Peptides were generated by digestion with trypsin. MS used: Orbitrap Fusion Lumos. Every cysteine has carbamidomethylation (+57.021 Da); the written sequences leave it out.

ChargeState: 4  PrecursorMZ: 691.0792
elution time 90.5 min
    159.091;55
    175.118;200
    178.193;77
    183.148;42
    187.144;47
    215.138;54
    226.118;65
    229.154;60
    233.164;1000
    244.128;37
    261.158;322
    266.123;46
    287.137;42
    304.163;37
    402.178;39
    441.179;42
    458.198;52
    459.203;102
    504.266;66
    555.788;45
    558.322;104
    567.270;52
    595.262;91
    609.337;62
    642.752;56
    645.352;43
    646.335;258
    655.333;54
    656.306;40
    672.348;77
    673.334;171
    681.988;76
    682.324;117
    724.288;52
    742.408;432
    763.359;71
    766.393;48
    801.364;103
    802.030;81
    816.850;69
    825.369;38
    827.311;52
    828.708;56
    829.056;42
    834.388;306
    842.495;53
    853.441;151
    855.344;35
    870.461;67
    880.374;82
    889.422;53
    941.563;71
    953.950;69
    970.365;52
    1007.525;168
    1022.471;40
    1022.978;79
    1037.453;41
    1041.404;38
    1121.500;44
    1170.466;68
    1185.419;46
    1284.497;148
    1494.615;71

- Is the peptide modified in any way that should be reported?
  None to report.

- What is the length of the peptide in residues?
  Its length is 24 residues.

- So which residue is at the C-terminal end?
  Lysine (K)

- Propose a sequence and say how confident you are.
  1. FIVDGWHEMDAENPLHQPSPSLNK 0.99

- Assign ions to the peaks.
  233.164 [a2+], 742.408 [y7+], 261.158 [b2+], 834.388 [b22+++], 1007.525 [y9+], 853.441 [y8-NH3+], 682.324 [y18+++ isotope], 558.322 [y5+], 801.364 [y21+++], 1022.978 [y18++ isotope], 681.988 [y18+++], 953.950 [y17++], 870.461 [y8+], 504.266 [y9++], 226.118 [QP internal], 609.337 [y11++], 159.091 [immonium W], 889.422 [y16++], 458.198 [VDGW internal], 766.393 [y14++], 266.123 [HQ internal], 645.352 [y6+], 1022.471 [y18++], 244.128 [y2-NH3+]